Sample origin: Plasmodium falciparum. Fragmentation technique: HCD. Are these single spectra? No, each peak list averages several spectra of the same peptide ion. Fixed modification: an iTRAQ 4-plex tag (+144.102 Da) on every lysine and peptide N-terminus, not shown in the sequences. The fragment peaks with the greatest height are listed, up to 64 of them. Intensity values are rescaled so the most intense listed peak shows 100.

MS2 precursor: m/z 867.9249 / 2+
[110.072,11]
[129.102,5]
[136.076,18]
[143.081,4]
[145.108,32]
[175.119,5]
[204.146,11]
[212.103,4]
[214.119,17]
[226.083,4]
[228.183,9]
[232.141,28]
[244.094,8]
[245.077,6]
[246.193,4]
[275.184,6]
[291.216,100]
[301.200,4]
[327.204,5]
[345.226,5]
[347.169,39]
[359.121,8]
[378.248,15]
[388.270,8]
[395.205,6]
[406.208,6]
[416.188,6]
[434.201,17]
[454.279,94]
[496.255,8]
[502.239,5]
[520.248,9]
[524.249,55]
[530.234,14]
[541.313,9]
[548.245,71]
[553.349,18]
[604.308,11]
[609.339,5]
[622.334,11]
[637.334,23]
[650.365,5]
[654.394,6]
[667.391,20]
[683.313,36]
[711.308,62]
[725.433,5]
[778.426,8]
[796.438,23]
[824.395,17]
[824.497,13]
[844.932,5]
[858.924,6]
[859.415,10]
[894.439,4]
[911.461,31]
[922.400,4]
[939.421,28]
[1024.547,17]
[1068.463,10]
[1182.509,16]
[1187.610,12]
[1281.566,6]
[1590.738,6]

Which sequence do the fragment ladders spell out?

The precursor, m/z 867.9249 with charge state 2+, has neutral mass 1733.835 Da.

We read the y series from the C-terminus, starting from water plus a proton (19.018):
y1 291.216: +272.198 = K(+144.10)
y2 454.279: +163.063 = Y
y3 553.349: +99.070 = V
y4 667.391: +114.042 = N
y5 796.438: +129.047 = E
y6 911.461: +115.023 = D
y7 1024.547: +113.086 = L/I
y8 1187.610: +163.063 = Y
The last y ion falls 547.23 short of MH+, which corresponds to an unresolved gap

Reading the b ions from the N-terminus, with a proton (1.007) as the start:
b1 232.141: +231.134 = S with the terminal +144.10
b2 347.169: +115.028 = D
b3 434.201: +87.032 = S
b4 548.245: +114.044 = N
b5 711.308: +163.063 = Y
b6 824.395: +113.087 = L/I
b7 939.421: +115.026 = D
b8 1068.463: +129.042 = E
b9 1182.509: +114.046 = N
b10 1281.566: +99.057 = V
From the last b ion up to MH+ less water: 435.27 = possibly K(+144.10) + Y (order not shown)

SDSNYIDENVYK, calculated mass 1733.835 Da, is the peptide that was matched. Telling L from I takes more than these masses.

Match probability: 99%
Assignments: y1+ at 291.216, y2+ at 454.279, b4+ at 548.245, b5+ at 711.308, b2+ at 347.169, a5+ at 683.313, intact tag at 145.108, y6+ at 911.461, b1+ at 232.141, b7+ at 939.421, y5+ at 796.438, y4+ at 667.391, y3+ at 553.349, immonium Y at 136.076, y7+ at 1024.547, b6+ at 824.395, int NV at 214.119, b3+ at 434.201, b9+ at 1182.509, b4-H2O+ at 530.234, y8+ at 1187.610, a1+ at 204.146, b8+ at 1068.463, parent-NH3++ at 859.415, a4+ at 520.248, y5-H2O+ at 778.426, int DEN at 359.121, int EN at 244.094, a3+ at 406.208, b10+ at 1281.566, b3-H2O+ at 416.188, int DE at 245.077, parent-H2O++ at 858.924, y4-NH3+ at 650.365, y6-NH3+ at 894.439, int EN-H2O at 226.083, b7-NH3+ at 922.400